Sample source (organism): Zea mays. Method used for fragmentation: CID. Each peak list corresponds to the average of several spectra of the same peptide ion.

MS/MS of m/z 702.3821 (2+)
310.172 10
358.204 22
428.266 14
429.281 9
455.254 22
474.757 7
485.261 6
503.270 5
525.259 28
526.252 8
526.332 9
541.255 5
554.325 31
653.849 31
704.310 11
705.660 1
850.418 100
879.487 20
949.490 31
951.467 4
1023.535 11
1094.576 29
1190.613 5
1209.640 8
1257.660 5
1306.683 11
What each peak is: y2 = 310.172, y5 = 525.259, y8 = 850.418, y9 = 949.490, y11 = 1209.640, y12 = 1306.683, y12++ = 653.849, b4 = 455.254, b5 = 554.325, b8 = 879.487, b10 = 1023.535, b11 = 1094.576, a5 = 526.332, PLF internal = 358.204, PLDSGA internal = 541.255
Rank 1: PPLFVPLDSGAYK
Probability correct: 99%
Calculated mass: 1402.7497 Da
Explained intensity: 83%
Cleavages seen: 7 of 12
Species: Zea mays
Order taken from the database: L3-F4, P6-D8, S9-G10, Y12-K13